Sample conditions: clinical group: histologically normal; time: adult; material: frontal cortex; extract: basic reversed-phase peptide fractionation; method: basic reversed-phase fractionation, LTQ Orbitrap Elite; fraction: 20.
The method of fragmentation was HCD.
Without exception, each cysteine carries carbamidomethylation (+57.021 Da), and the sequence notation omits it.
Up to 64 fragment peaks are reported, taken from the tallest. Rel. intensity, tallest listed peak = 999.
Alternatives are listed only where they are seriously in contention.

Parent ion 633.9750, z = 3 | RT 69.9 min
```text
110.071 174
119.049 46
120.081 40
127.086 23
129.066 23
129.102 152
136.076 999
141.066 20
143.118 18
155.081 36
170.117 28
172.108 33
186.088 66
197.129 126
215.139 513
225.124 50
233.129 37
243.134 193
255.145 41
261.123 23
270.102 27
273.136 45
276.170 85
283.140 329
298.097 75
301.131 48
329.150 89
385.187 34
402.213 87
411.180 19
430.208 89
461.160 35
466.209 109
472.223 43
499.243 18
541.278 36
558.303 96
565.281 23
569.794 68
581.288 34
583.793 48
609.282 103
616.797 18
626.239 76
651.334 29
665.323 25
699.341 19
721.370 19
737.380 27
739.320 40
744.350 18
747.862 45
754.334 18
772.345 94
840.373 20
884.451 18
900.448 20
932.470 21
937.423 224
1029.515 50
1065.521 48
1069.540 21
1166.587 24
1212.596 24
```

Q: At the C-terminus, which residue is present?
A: It is phenylalanine (F).

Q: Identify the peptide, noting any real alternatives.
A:
* ELYPGQFKPTICHYF - very strong

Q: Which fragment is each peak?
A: immonium H (110.071); immonium F (120.081); int. PG-CO (127.086); immonium Y (136.076); int. PG (155.081); int. GQ (186.088); a(2) (215.139); b(2)-H2O (225.124); int. YP-CO (233.129); b(2) (243.134); int. YP (261.123); int. CH-CO (270.102); int. HY-CO (273.136); int. FK (276.170); int. PGQ (283.140); int. CH (298.097); int. HY (301.131); y(2) (329.150); int. ICH (411.180); int. PGQF (430.208); int. CHY (461.160); y(3) (466.209); int. PTIC (472.223); int. PGQFK (558.303); int. PTICH (609.282); y(4) (626.239); y(11)^2+ (699.341); y(5) (739.320); y(12)^2+ (747.862); int. PTICHY (772.345); y(6) (840.373); y(7) (937.423); y(8) (1065.521); y(9) (1212.596)

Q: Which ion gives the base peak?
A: At m/z 136.076: immonium Y, corresponding to the immonium ion of tyrosine.

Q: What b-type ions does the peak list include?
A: b2.

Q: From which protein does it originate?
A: NAD-dependent protein deacetylase sirtuin-2 (SIRT2, Q8IXJ6), residues 137 to 151.